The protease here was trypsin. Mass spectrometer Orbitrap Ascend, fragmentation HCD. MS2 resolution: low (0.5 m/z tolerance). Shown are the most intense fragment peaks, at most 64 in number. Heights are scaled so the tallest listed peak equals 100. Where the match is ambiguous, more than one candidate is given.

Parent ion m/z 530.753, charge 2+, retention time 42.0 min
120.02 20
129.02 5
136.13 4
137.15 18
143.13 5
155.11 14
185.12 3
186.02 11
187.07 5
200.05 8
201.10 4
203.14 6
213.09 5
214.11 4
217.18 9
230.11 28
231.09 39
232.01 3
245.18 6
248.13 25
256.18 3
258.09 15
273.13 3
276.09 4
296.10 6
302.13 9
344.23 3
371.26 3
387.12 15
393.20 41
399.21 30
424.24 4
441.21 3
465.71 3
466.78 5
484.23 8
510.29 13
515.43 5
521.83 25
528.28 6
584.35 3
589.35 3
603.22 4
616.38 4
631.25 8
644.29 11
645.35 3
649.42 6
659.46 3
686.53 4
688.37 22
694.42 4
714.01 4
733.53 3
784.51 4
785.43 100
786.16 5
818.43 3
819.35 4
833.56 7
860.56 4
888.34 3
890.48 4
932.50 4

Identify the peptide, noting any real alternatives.
QFPC[Carbamidomethyl]EPFK[Label:13C(6)15N(2)]
Posterior probability: 99%

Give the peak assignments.
ion	m/z
y1	155.11
y2	302.13
y3	399.21
y4	528.28
y5	688.37
y6	785.43
y6(2+)	393.20
y7	932.50
b2	276.09
y1-18	137.15
y4-18	510.29
b2-18	258.09
b5-18	644.29
b7-18	888.34
a2	248.13
prec-18(2+)	521.83
immonium F	120.02

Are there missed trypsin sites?
No missed cleavages.

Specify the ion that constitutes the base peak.
m/z 785.43 represents y6, namely the last 6 residues (PCEPFK), charge 1+.

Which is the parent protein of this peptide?
Aspartate--tRNA ligase, cytoplasmic (DARS1, P14868), residues 331 to 338.

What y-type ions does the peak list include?
y1, y2, y3, y4, y5, y6 and y7.